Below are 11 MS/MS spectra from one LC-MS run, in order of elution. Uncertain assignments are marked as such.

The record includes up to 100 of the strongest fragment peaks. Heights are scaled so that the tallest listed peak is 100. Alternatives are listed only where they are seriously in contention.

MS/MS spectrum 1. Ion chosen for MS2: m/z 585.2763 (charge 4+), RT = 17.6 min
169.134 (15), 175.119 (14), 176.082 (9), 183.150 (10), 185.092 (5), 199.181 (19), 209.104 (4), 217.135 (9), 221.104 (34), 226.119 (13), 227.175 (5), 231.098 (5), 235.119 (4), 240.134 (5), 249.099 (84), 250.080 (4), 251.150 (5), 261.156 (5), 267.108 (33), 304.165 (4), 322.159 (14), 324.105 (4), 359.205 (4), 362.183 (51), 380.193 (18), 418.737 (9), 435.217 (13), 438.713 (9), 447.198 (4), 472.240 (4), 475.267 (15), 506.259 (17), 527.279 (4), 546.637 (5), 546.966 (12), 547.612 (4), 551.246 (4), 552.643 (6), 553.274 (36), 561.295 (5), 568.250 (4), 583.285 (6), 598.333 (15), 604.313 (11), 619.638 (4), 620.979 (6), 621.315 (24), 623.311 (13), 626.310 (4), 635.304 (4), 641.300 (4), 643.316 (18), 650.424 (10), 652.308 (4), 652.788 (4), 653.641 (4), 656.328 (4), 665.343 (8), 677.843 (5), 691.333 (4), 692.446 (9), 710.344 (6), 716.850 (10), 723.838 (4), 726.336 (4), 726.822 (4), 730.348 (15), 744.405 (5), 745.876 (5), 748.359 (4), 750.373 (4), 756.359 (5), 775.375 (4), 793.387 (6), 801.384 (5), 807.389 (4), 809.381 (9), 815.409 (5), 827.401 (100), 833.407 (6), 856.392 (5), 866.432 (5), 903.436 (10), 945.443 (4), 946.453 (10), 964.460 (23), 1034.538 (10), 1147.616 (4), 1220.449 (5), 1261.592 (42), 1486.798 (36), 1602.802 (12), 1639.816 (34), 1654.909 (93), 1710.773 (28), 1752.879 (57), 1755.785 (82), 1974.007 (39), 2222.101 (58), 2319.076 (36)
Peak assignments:
261.156 → y2 +NK
435.217 → y4 +SS
506.259 → y5 +A
643.316 → y6 +H
322.159 → y6^2+
730.348 → y7 +S
827.401 → y8 +P
964.460 → y9 +H
653.641 → y17^3+
691.333 → y18^3+ +L
267.108 → b2 +EH
380.193 → b3 +L
750.373 → b6 +LEQ
756.359 → b12^2+
635.304 → b16^3+
209.104 → y4-H2O^2+
809.381 → y8-H2O
946.453 → y9-H2O
1261.592 → y12-H2O
745.876 → y14-H3PO4^2+
1974.007 → y18-H3PO4
249.099 → b2-H2O
362.183 → b3-H2O
475.267 → b4-H2O
604.313 → b5-H2O
833.407 → b7-H3PO4
Best hit: EHLLEQT(+79.97)KSLDHPSHASSNK
Probability: 0.55
Next best: EHLLEQTKS(+79.97)LDHPSHASSNK, probability 0.45

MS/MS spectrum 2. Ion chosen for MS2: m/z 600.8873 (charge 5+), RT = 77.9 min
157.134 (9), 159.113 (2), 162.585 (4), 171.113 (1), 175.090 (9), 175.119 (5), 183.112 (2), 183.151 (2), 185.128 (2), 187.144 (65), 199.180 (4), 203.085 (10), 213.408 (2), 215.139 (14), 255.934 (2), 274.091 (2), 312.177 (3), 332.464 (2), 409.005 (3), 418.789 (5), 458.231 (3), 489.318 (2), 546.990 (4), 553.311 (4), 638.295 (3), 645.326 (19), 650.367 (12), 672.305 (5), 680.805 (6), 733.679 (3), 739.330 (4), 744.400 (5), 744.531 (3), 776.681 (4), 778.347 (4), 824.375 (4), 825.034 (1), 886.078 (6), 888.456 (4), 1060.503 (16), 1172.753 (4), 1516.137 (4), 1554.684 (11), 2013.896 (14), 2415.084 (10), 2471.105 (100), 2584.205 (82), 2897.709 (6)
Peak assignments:
175.119 → y1 +R
312.177 → y2 +H
645.326 → y4 +WF
888.456 → y6 +KD
1060.503 → y8 +GD
680.805 → y10^2+ +YH
1554.684 → y12 +GH
638.295 → y15^3+ +KDD
2013.896 → y16 +T
2471.105 → y21
824.375 → y21^3+
2584.205 → y22 +L
215.139 → b2 +TL
672.305 → y10-NH3^2+
187.144 → a2
157.134 → internal AL-CO
171.113 → internal LG
175.090 → internal MA-CO
185.128 → internal AL
203.085 → internal MA
Best hit: TLMALGSEALTKDDGHYHGDKDWFHR
Probability: 0.90
Mods: none; Elemental formula: C132H194N38O41S; Error: +0.6 ppm

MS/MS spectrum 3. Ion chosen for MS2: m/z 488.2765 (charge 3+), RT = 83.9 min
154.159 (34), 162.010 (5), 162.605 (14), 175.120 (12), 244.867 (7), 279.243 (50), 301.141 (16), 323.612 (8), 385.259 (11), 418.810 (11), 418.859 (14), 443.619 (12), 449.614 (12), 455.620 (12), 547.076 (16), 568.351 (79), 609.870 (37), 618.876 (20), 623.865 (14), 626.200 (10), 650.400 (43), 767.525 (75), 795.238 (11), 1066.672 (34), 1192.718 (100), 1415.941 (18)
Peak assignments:
175.120 → y1 +R
385.259 → y3 +PL
767.525 → y6 +LIR
1066.672 → y9 +IAD
568.351 → y10-H3PO4^2+
618.876 → y11-H3PO4^2+
455.620 → precursor-H3PO4^3+
Best hit: KTS(+79.97)IADLIRPLR
Probability: 0.95
Mods: phosphorylation on S3; Elemental formula: C61H112N19O20P; Error: +0.6 ppm

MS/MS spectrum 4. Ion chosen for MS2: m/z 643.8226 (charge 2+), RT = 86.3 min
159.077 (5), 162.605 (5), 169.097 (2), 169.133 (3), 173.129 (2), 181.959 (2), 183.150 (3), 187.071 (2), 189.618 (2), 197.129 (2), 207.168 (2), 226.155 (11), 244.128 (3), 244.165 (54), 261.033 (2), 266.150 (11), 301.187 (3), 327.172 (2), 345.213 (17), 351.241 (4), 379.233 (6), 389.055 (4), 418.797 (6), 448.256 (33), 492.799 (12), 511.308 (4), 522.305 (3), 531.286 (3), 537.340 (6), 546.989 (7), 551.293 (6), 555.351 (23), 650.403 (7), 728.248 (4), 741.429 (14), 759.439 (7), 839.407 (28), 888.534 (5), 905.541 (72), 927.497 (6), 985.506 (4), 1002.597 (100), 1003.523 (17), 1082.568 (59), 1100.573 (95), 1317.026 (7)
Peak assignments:
244.165 → y2 +PK
345.213 → y3 +T
555.351 → y5 +PL
1003.523 → y9
1100.573 → y10 +P
187.071 → b2 +DA
226.155 → y2-H2O
537.340 → y5-H2O
905.541 → y9-H3PO4
985.506 → y9-H2O
1002.597 → y10-H3PO4
1082.568 → y10-H2O
159.077 → a2
169.097 → internal AP
266.150 → internal APP
379.233 → internal PPAI
Best hit: DAPPAIS(+79.97)PLTPK
Probability: 0.90
Mods: phosphorylation on S7; Elemental formula: C55H92N13O20P; Error: -1.0 ppm

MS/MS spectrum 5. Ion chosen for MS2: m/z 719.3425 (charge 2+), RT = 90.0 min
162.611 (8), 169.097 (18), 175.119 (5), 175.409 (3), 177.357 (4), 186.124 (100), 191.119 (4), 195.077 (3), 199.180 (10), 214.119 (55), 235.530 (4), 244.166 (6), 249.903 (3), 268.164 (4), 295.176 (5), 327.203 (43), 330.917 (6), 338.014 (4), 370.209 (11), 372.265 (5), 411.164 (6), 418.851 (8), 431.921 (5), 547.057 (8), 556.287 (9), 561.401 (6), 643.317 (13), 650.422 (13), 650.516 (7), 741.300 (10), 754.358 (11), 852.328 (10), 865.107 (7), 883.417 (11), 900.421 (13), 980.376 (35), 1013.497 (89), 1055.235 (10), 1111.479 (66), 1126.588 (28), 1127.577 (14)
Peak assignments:
244.166 → y2 +PK
411.164 → y3 +S(+79.97)
741.300 → y6 +SWG
1111.479 → y9 +IEQ
214.119 → b2 +NV
327.203 → b3 +I
370.209 → y4-H3PO4
556.287 → y5-H3PO4
643.317 → y6-H3PO4
852.328 → y7-NH3
900.421 → y8-H3PO4
1013.497 → y9-H3PO4
1126.588 → y10-H3PO4
186.124 → a2
Best hit: NVIIEQSWGS(+79.97)PK
Probability: 0.99
Mods: phosphorylation on S10; Elemental formula: C61H97N16O22P; Error: +0.2 ppm

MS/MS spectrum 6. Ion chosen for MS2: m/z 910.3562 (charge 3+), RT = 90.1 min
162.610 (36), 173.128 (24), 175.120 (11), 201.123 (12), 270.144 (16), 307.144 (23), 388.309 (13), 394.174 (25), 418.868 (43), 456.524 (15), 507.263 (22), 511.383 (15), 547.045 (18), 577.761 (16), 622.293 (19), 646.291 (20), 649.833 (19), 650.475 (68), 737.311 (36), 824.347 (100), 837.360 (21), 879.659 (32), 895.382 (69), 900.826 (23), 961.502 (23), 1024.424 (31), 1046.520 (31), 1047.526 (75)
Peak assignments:
307.144 → y2 +C(+57.02)K
394.174 → y3 +S
507.263 → y4 +L
622.293 → y5 +D
737.311 → y6 +D
824.347 → y7 +S
895.382 → y8 +A
1024.424 → y9 +E
201.123 → b2 +SL
270.144 → b3-H3PO4
173.128 → a2
Best hit: SLS(+79.97)ITQDQEYESDEEASDDLSC(+57.02)K
Probability: 0.40
Next best: SLSITQDQEYES(+79.97)DEEASDDLSC(+57.02)K, probability 0.25; SLSIT(+79.97)QDQEYESDEEASDDLSC(+57.02)K, probability 0.10; SLSITQDQEY(+79.97)ESDEEASDDLSC(+57.02)K, probability 0.05; another sequence or form, probability 0.20

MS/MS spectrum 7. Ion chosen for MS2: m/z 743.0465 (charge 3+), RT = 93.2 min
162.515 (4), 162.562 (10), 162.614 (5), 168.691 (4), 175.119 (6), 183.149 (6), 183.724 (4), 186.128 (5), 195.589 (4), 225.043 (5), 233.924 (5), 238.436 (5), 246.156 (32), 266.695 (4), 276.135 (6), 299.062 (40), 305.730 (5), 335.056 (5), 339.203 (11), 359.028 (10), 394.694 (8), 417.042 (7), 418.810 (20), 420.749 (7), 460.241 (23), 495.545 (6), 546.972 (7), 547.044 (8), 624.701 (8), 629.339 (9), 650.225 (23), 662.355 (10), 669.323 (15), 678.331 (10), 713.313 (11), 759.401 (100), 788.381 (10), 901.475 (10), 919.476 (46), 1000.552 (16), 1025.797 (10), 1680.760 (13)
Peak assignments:
175.119 → y1 +R
246.156 → y2 +A
662.355 → y6
759.401 → y7 +P
1000.552 → y9 +QL
678.331 → b11^2+
919.476 → b8-H3PO4
460.241 → b8-H3PO4^2+
629.339 → b11-H3PO4^2+
669.323 → b11-H2O^2+
339.203 → internal PLQ
Best hit: ELSNRHS(+79.97)LPLQLPSTLDAR
Probability: 0.60
Next best: ELS(+79.97)NRHSLPLQLPSTLDAR, probability 0.30

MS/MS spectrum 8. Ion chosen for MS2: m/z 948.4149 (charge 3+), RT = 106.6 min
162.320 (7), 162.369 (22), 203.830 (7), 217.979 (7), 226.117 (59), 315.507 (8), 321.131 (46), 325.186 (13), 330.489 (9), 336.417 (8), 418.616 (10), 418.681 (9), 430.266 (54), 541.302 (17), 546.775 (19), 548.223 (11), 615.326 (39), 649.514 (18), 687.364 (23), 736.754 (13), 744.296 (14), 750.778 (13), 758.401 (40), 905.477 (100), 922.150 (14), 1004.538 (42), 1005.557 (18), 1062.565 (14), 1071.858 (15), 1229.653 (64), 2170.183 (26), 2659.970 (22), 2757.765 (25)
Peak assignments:
430.266 → y4
687.364 → y6 +EQ
758.401 → y7 +A
905.477 → y8 +F
1004.538 → y9 +V
1229.653 → y11 +PQ
615.326 → y11^2+
541.302 → y5-NH3
226.117 → internal PQ
325.186 → internal PQV
Best hit: S(+79.97)TFSLHEEEEDTEPQVFAEQPSVK
Probability: 0.35
Next best: STFS(+79.97)LHEEEEDTEPQVFAEQPSVK, probability 0.30; ST(+79.97)FSLHEEEEDTEPQVFAEQPSVK, probability 0.20; another sequence or form, probability 0.15

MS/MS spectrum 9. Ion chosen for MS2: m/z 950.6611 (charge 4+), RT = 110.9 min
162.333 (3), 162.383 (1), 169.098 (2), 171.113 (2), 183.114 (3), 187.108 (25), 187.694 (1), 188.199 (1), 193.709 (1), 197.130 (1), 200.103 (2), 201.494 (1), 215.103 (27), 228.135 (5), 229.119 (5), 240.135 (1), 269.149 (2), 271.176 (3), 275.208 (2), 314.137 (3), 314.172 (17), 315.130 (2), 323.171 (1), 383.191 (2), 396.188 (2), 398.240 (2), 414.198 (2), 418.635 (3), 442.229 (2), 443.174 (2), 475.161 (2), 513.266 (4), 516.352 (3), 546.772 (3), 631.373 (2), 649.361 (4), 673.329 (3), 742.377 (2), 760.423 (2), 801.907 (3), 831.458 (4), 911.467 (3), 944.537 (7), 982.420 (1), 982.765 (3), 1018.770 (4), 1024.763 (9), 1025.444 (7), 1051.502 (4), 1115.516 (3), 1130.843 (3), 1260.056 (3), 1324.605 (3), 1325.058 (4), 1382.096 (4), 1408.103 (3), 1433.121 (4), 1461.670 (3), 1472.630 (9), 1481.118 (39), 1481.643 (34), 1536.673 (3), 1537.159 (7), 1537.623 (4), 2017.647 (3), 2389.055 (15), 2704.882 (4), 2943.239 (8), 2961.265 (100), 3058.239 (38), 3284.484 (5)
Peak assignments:
275.208 → y2 +KK
516.352 → y4 +LQ
631.373 → y5 +D
760.423 → y6 +E
831.458 → y7 +A
944.537 → y8 +L
801.907 → y13^2+
215.103 → b2 +DV
314.172 → b3 +V
442.229 → b5 +AG
513.266 → b6 +A
1472.630 → b14
1115.516 → y18-H3PO4^2+
1260.056 → y20-H3PO4^2+
1382.096 → y22-H3PO4^2+
2961.265 → y24-H3PO4
1481.118 → y24-H3PO4^2+
187.108 → a2
171.113 → internal VA
200.103 → internal AGA
228.135 → internal VAG
229.119 → internal VE
314.137 → internal PTD
443.174 → internal EPTD
Best hit: DVVAGAVEPTDEEC(+57.02)EWQS(+79.97)DREEEDLAEDLQKK
Probability: 0.90
Mods: carbamidomethylation on C14 and phosphorylation on S18; Elemental formula: C154H240N41O67PS; Error: +1.6 ppm

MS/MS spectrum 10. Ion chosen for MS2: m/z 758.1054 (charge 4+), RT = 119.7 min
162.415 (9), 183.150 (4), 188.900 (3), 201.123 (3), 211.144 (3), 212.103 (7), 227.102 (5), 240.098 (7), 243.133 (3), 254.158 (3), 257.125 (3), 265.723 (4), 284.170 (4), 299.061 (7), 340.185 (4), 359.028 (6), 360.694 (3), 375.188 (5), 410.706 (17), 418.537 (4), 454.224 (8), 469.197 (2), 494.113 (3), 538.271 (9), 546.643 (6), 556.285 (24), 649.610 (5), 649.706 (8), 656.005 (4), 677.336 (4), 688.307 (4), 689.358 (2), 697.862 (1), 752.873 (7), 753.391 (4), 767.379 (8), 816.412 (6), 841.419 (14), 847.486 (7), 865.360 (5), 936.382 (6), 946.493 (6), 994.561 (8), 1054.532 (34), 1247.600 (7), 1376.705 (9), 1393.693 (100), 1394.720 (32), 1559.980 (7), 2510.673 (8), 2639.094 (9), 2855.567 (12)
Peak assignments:
284.170 → y2 +HK
841.419 → y6
1054.532 → y8 +NV
1393.693 → y11 +PEI
946.493 → y15^2+
865.360 → b7
936.382 → b8 +A
1376.705 → y11-NH3
752.873 → y12-NH3^2+
816.412 → y13-H2O^2+
556.285 → b5-H3PO4
767.379 → b7-H3PO4
212.103 → internal PN
227.102 → internal PE
243.133 → internal LE
257.125 → internal QQ
340.185 → internal PEI
Best hit: RQTST(+79.97)PNASDLEQQPEINVEEWLHK
Probability: 0.55
Next best: RQTS(+79.97)TPNASDLEQQPEINVEEWLHK, probability 0.25; RQT(+79.97)STPNASDLEQQPEINVEEWLHK, probability 0.10

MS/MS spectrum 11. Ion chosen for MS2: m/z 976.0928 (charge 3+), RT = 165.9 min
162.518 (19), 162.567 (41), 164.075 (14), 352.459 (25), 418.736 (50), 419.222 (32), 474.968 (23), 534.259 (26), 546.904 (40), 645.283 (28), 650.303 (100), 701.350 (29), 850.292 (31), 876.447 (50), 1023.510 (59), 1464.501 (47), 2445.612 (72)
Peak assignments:
419.222 → y4
534.259 → y5 +D
876.447 → y8 +TLQ
1023.510 → y9 +F
645.283 → y6-NH3
Best hit: MLSEGSIC(+57.02)EMNLES(+79.97)ELFTLQDSNAK
Probability: 0.35
Next best: MLSEGS(+79.97)IC(+57.02)EMNLESELFTLQDSNAK, probability 0.10; MLS(+79.97)EGSIC(+57.02)EMNLESELFTLQDSNAK, probability 0.10; another sequence or form, probability 0.45

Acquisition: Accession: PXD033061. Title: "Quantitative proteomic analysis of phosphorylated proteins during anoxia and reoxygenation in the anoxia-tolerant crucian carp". The sample was prepared from Carassius carassius. Sample conditions: material: brain; extract: phosphopeptides (TiO2 enrichment). The sample was digested using trypsin. Measurements were performed with Q Exactive as the instrument.